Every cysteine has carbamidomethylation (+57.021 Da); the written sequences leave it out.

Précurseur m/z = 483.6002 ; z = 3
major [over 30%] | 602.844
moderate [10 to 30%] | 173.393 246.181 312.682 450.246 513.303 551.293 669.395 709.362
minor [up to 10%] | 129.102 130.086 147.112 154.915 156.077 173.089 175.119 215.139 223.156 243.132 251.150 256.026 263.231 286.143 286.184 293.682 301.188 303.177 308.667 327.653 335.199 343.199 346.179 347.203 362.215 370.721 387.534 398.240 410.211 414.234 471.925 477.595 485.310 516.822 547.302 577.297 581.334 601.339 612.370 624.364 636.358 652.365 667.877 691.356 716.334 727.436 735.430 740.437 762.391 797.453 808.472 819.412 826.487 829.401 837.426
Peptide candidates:
1. KDAVVVGAGTTFAGR - very high
Modifications: none | Molecular formula: C63H105N19O20 | Monoisotopic mass: 1447.7783 Da | Precursor mass error: +0.3 ppm | Intensity explained: 37% | Backbone bonds with an ion: 10 of 14 | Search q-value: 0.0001 | Protein match: Bifunctional protein FolD (folD, A0A0D8FVW3) | Location: 226-240 | Measured neutral mass: 1447.779 Da
Annotated peaks: 513.30 -> b5, 450.25 -> y4, 551.29 -> y5, 709.36 -> y7, 669.40 -> b7, 819.41 -> y9-H2O, 652.37 -> b7-NH3, 691.36 -> y7-H2O, 837.43 -> y9, 414.23 -> b4, 303.18 -> y3, 346.18 -> y7-H2O++, 410.21 -> y9-H2O++, 612.37 -> b6, 797.45 -> b9, 335.20 -> b7++, 175.12 -> y1, 477.60 -> precursor-H2O+++, 485.31 -> a5, 740.44 -> b8, 762.39 -> y8-H2O, 370.72 -> b8++

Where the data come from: Material from Ferrimicrobium acidiphilum DSM 19497 was analysed. Sample details: run type: fraction series; strain: DSM 19497; material: cells; fraction: basic reverse phase fraction 08. Digestion: trypsin. Mass spectrometer Orbitrap Fusion, fragmentation HCD.